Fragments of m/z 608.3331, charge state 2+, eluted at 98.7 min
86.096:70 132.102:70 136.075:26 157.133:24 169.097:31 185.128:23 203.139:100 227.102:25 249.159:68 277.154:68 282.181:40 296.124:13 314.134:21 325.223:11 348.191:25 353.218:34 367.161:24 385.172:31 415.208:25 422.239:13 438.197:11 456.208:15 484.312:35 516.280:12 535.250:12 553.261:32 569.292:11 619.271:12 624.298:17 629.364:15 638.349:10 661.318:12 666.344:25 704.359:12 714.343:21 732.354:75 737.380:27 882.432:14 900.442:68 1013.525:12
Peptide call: LYAPESAPALAL
Probability: 99%
Molecular formula: C57H90N12O17 | Precursor error: -2.5 ppm | Share of listed intensity explained: 78% | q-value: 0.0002 | Cleavage: one end was not made by the enzyme
Peak assignments: 132.102 [y1], 203.139 [y2], 484.312 [y5], 277.154 [b2], 348.191 [b3], 661.318 [b6], 732.354 [b7], 900.442 [b9], 1013.525 [b10], 185.128 [y2-H2O], 714.343 [b7-H2O], 882.432 [b9-H2O], 249.159 [a2], 704.359 [a7], 169.097 [int. AP], 227.102 [int. PE], 282.181 [int. PAL], 296.124 [int. PES-H2O], 314.134 [int. PES], 353.218 [int. APAL], 385.172 [int. APES], 553.261 [int. PESAPA], 86.096 [immonium L/I], 136.075 [immonium Y]

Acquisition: Derived from Arabidopsis thaliana. The study asks how light and the E3 ligase COP1 control intron retention and nuclear detainment of intron-retained transcripts through the spliceosome during Arabidopsis seedling photomorphogenesis. For this proteomics part, tagged dominant cop1-6 suppressor proteins (DCS1–DCS6) were immunoprecipitated from overexpression lines, and co-purified proteins were identified to define the DCS interactomes and their links to the spliceosome. Sample conditions: genotype: DCS2 overexpression (YFP tag); treatment: immunoprecipitation bait DCS2 (YFP tag). Enzymatic digestion was performed using trypsin. The fragmentation method was HCD, and the measurements were made on Orbitrap Fusion.